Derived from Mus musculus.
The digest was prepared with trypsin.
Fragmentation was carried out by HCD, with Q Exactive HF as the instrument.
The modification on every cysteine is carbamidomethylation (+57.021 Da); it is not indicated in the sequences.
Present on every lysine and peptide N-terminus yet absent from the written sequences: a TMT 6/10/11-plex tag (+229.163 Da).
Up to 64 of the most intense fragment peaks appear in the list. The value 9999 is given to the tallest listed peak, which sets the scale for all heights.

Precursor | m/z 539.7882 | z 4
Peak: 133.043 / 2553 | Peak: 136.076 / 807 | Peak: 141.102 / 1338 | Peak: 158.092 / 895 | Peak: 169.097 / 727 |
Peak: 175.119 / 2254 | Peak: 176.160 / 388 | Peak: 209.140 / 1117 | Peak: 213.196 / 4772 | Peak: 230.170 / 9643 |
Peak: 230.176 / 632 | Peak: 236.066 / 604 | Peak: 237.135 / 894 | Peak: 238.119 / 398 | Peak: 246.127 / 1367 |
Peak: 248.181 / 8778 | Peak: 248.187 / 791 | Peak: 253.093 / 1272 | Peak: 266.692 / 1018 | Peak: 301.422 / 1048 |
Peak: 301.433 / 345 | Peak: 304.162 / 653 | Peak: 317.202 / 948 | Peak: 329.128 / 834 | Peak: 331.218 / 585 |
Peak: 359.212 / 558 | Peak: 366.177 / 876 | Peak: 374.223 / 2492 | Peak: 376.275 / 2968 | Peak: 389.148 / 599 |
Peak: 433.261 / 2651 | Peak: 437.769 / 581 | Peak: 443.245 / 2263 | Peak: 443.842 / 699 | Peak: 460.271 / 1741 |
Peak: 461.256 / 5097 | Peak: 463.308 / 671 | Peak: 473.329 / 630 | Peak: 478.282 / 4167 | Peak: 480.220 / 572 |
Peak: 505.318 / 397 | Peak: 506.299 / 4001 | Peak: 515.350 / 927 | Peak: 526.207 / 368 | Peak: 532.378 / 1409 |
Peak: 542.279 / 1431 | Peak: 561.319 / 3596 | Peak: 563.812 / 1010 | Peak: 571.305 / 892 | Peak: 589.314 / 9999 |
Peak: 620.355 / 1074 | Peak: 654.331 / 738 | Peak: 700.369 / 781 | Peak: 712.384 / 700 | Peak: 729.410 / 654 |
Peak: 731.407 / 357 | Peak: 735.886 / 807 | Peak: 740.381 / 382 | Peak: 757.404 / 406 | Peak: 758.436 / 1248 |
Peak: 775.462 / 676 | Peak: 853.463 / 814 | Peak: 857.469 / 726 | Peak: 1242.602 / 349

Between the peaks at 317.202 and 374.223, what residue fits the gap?
The peaks are 57.021 apart, matching glycine (G) with residue mass 57.021.

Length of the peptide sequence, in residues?
15 residues long.

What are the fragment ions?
[(589.314, "b4"), (230.170, "whole tag"), (461.256, "b3"), (506.299, "y6^2"), (561.319, "a4"), (376.275, "y1"), (433.261, "a3"), (133.043, "imm. C(cam)"), (374.223, "b2"), (443.245, "b3-H2O"), (532.378, "y2"), (758.436, "y4-NH3"), (620.355, "y8^2"), (266.692, "y2^2"), (563.812, "y7^2"), (317.202, "b1"), (515.350, "y2-NH3"), (571.305, "b4-H2O"), (366.177, "LDH internal"), (329.128, "PAC internal"), (735.886, "y10^2"), (700.369, "y9^2"), (775.462, "y4"), (729.410, "a6"), (389.148, "CLD internal"), (437.769, "y5^2"), (480.220, "DHVQ internal"), (757.404, "b6"), (740.381, "b6-NH3"), (526.207, "CLDH internal")]

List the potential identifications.
#1 SGSQPACLDHVQDRK | 99%

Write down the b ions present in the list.
b1, b2, b3, b4 and b6.

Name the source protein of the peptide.
Breast cancer anti-estrogen resistance protein 3 homolog (Bcar3, Q9QZK2), residues 310 to 324.